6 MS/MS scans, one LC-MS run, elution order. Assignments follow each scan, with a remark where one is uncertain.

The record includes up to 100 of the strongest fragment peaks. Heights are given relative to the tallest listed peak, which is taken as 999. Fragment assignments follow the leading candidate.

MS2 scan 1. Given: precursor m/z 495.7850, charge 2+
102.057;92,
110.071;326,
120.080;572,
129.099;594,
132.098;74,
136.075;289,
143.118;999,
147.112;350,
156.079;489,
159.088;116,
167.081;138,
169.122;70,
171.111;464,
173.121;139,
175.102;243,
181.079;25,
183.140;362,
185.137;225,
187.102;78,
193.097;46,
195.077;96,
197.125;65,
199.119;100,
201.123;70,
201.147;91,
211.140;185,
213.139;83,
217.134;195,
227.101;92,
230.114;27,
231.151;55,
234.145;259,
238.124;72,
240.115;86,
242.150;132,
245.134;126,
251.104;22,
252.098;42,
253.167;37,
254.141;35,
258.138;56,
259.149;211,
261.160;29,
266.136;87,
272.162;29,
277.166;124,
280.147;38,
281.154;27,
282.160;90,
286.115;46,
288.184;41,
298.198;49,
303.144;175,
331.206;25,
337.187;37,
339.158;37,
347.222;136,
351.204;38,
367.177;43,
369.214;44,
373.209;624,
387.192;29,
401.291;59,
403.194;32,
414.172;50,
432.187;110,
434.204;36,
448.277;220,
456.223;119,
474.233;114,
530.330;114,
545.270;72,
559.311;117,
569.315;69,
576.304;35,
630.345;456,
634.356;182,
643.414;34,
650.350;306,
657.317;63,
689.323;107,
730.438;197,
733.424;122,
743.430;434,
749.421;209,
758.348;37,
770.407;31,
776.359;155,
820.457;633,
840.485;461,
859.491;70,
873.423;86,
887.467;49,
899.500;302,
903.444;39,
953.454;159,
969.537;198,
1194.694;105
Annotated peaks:
m/z 147.11: y1+ +K
m/z 234.15: y2+ +S
m/z 347.22: y3+ +L
m/z 448.28: y4+ +T
m/z 650.35: y5+ +W[Oxidation]
m/z 749.42: y6+ +V
m/z 820.46: y7+ +A
m/z 171.11: b2+ +AV
m/z 242.15: b3+ +A
m/z 143.12: a2+
m/z 403.19: internal VW[Oxidation]T
m/z 474.23: internal AVW[Oxidation]T
Peptide: AVAVW[Oxidation]TLSK [75%]; or something else [25%]
Precursor neutral mass: 989.555 Da

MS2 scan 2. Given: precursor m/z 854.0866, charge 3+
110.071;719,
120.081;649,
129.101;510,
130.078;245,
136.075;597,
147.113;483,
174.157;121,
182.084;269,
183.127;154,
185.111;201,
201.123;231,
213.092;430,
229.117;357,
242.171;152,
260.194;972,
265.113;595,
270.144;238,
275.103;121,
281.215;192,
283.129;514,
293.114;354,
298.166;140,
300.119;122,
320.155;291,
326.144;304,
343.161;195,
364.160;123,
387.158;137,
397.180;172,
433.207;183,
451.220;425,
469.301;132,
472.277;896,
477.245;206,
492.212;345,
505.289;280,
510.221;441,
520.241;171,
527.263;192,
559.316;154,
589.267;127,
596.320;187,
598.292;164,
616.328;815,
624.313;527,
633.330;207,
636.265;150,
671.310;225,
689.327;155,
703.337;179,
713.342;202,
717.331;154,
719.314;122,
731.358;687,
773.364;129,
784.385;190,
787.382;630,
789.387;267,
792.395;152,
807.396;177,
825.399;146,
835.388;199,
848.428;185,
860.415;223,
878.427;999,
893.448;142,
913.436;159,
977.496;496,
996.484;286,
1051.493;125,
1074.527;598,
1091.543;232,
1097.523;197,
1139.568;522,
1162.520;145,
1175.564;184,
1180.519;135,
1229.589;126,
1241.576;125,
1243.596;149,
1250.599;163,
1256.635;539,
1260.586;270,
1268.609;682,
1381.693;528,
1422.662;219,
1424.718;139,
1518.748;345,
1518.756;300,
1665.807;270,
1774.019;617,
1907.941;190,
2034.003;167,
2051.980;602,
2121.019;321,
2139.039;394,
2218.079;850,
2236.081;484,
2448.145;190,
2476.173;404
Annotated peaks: none made
Peptide: no reliable match
Precursor neutral mass: 2559.238 Da

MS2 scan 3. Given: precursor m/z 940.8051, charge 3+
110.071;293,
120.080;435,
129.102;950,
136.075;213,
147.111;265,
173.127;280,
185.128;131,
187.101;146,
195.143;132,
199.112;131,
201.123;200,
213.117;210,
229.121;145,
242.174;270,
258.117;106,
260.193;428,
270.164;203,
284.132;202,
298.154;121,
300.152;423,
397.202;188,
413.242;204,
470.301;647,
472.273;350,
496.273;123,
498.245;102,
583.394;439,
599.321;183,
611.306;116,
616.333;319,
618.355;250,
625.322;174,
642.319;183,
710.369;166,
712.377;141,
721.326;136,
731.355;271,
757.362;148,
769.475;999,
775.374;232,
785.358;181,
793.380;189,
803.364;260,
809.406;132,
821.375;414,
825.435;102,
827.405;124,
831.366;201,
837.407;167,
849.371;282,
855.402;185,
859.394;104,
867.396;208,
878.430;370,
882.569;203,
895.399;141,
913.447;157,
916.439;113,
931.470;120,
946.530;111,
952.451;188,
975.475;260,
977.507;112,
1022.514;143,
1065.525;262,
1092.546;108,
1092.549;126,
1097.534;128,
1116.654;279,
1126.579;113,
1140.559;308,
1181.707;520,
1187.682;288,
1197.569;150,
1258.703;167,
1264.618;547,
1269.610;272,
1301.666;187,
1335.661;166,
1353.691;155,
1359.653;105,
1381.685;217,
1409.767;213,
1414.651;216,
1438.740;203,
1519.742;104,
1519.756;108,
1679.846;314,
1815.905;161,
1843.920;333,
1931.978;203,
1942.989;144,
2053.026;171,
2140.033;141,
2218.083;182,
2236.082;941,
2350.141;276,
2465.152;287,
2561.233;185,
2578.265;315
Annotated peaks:
m/z 147.11: y1+ +K
m/z 260.19: y2+ +I
m/z 472.27: y4+ +PD
m/z 616.33: y6+ +GS
m/z 731.36: y7+ +N[Deamidated]
m/z 878.43: y8+ +F
m/z 977.51: y9+ +V
m/z 1140.56: y10+ +Y
m/z 1269.61: y11+ +E
m/z 1519.74: y13+ +HL
m/z 2053.03: y18+
m/z 2140.03: y19+ +S
m/z 470.30: b4+
m/z 825.44: b8+
m/z 1301.67: b12+
m/z 1438.74: b13+ +H
m/z 1843.92: b16+ +LEY
m/z 1942.99: b17+ +V
m/z 2561.23: b23+
m/z 129.10: y1-H2O+
m/z 300.15: y6-NH3++
m/z 913.45: b16-H2O++
m/z 110.07: immonium H
m/z 120.08: immonium F
m/z 136.08: immonium Y
Peptide: IKLDNPSGSLEFHLEYVFN[Deamidated]GSPDIK [99%]
Precursor error: -2.9 ppm | Precursor neutral mass: 2819.393 Da | Stretches of unproven order: I1-D4, N5-P6, S9-F12, G20-S21, P22-D23

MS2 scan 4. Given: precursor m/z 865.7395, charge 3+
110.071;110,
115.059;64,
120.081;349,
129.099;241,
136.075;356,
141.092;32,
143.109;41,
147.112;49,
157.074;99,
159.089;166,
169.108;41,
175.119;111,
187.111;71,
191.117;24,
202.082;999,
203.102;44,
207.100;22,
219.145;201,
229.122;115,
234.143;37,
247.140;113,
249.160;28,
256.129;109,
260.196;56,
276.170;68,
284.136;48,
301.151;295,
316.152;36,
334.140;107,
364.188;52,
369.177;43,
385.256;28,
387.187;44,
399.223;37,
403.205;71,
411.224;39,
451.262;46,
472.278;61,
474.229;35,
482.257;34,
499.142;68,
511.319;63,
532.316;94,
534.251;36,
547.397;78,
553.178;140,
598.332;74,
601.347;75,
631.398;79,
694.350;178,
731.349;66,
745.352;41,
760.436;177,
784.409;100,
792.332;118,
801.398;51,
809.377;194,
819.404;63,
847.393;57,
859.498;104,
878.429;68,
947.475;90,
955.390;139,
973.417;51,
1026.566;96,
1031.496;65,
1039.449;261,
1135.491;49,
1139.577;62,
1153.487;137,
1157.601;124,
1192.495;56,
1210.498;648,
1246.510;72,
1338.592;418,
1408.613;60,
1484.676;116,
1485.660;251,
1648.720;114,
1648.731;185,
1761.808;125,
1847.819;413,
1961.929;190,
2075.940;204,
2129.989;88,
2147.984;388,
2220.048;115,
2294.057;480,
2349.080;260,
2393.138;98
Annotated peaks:
m/z 175.12: y1+ +R
m/z 451.26: y3+ +YL
m/z 694.35: y5+ +NE
m/z 809.38: y6+ +D
m/z 1153.49: y9+ +NN[Deamidated]D
m/z 1210.50: y10+ +G
m/z 1338.59: y11+ +K
m/z 1485.66: y12+ +F
m/z 1648.72: y13+ +Y
m/z 1761.81: y14+ +L
m/z 1961.93: y16+ +LS
m/z 2147.98: y18+ +AD
m/z 202.08: b2+ +SN
m/z 301.15: b3+ +V
m/z 947.48: b9+
m/z 1192.50: y10-H2O+
m/z 2129.99: y18-H2O+
m/z 276.17: internal FK
m/z 316.15: internal DLS
m/z 334.14: internal FAD
m/z 364.19: internal SLY
m/z 387.19: internal ADLS
m/z 120.08: immonium F
m/z 136.08: immonium Y
Peptide: SNVFADLSLYFKGNN[Deamidated]DDNEYLR [85%]; or SNVFADLSLYFKGN[Deamidated]NDDNEYLR [10%]
The fragments leave the site open.
Precursor error: +1.6 ppm | Precursor neutral mass: 2594.197 Da | Stretches of unproven order: S1-N2, A5-D6, L7-S8, N14-D16, N18-E19, Y20-L21

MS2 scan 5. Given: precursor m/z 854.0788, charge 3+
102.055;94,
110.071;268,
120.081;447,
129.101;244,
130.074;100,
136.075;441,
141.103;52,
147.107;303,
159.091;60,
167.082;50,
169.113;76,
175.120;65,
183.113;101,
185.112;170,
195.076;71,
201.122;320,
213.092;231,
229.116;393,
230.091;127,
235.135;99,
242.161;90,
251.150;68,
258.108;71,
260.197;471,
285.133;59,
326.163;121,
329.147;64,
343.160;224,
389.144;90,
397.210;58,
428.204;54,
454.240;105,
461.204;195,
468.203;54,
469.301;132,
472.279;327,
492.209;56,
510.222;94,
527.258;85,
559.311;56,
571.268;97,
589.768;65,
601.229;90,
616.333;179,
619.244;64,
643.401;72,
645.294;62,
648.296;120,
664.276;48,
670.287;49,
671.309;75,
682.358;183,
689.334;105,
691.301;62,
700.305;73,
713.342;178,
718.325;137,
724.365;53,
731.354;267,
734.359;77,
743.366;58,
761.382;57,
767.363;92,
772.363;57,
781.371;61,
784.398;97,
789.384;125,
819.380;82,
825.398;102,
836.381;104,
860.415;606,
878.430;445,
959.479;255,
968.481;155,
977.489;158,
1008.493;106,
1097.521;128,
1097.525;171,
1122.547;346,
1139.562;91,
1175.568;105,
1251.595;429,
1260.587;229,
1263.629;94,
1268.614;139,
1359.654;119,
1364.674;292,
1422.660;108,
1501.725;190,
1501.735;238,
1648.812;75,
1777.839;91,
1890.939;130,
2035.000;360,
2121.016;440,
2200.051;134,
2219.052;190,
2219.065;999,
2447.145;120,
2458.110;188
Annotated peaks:
m/z 260.20: y2+ +IK
m/z 472.28: y4+ +PD
m/z 559.31: y5+ +S
m/z 616.33: y6+ +G
m/z 1139.56: y10+
m/z 1268.61: y11+ +E
m/z 2121.02: y19+
m/z 2447.15: y22+ +DNP
m/z 229.12: b2+ +LD
m/z 343.16: b3+ +N
m/z 671.31: b7+
m/z 784.40: b8+ +L
m/z 129.10: y1-H2O+
m/z 713.34: y7-NH3+
m/z 860.42: y8-NH3+
m/z 959.48: y9-NH3+
m/z 1122.55: y10-NH3+
m/z 1251.60: y11-NH3+
m/z 1364.67: y12-NH3+
m/z 682.36: y12-H2O++
m/z 1501.74: y13-NH3+
m/z 1648.81: y14-NH3+
m/z 1008.49: y18-H2O++
m/z 2200.05: y20-H2O+
m/z 510.22: b5-NH3+
m/z 767.36: b8-NH3+
m/z 201.12: a2+
m/z 251.15: internal HL
m/z 285.13: internal FH
m/z 329.15: internal PSGS
m/z 527.26: internal FHLE
m/z 102.06: immonium E
m/z 110.07: immonium H
m/z 120.08: immonium F
m/z 136.08: immonium Y
Peptide: LDNPSGSLE[Dehydrated]FHLEYVFNGSPDIK [55%]; or LDNPS[Dehydrated]GSLEFHLEYVFNGSPDIK [15%]; or LDNPSGS[Dehydrated]LEFHLEYVFNGSPDIK [15%]; or something else [15%]
The fragments leave the site open.
Precursor neutral mass: 2559.215 Da

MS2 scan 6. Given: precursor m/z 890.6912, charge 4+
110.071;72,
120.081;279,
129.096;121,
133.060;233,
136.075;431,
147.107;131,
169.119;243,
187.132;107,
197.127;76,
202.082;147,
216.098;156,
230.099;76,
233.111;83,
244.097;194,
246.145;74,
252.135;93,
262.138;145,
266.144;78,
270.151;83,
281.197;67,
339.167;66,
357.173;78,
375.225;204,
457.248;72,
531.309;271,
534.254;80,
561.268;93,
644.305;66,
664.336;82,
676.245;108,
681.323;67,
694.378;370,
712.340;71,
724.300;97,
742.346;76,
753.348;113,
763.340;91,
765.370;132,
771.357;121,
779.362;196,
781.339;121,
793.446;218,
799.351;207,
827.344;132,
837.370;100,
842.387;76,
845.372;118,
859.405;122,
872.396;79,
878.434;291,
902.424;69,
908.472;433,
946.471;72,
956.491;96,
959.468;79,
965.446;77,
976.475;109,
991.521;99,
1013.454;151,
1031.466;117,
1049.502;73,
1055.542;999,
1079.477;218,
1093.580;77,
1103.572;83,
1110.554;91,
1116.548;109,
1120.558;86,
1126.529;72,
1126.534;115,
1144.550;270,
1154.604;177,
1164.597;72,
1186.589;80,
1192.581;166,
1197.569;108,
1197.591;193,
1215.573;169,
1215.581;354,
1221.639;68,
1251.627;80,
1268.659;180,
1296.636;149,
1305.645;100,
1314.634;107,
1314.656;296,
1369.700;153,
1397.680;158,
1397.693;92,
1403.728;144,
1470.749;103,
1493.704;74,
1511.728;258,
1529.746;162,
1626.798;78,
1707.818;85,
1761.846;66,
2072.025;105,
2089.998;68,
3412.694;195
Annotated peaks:
m/z 262.14: y2+ +DK
m/z 375.23: y3+ +I
m/z 531.31: y5+ +GV
m/z 694.38: y6+ +Y
m/z 793.45: y7+ +V
m/z 908.47: y8+ +D
m/z 1055.54: y9+ +F
m/z 1154.60: y10+ +V
m/z 1268.66: y11+ +N
m/z 1369.70: y12+ +T
m/z 1470.75: y13+ +T
m/z 1397.69: y25++
m/z 244.10: b2+ +EN
m/z 357.17: b3+ +L
m/z 1031.47: b8+
m/z 1144.55: b9+ +L
m/z 1215.58: b10+ +A
m/z 1314.66: b11+ +V
m/z 1529.75: b13+ +TN
m/z 765.37: b13++
m/z 1626.80: b14+ +P
m/z 2090.00: b18+
m/z 1251.63: y11-NH3+
m/z 3412.69: y30-H2O+
m/z 339.17: b3-H2O+
m/z 1013.45: b8-H2O+
m/z 1126.53: b9-H2O+
m/z 1197.57: b10-H2O+
m/z 1296.64: b11-H2O+
m/z 1397.68: b12-H2O+
m/z 1511.73: b13-H2O+
m/z 1707.82: b15-H2O+
m/z 2072.03: b18-H2O+
m/z 216.10: a2+
m/z 1116.55: a9+
m/z 197.13: internal PV
m/z 202.08: internal SN
m/z 561.27: internal PVSNY
m/z 110.07: immonium H
m/z 120.08: immonium F
m/z 136.08: immonium Y
Peptide: ENLFFN[Deamidated]HQLAVTNPVSNYTTNVFDVYGVIDK [50%]; or ENLFFNHQ[Deamidated]LAVTNPVSNYTTNVFDVYGVIDK [50%]
The fragments leave the site open.
Precursor neutral mass: 3558.736 Da

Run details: Proteolysis: trypsin.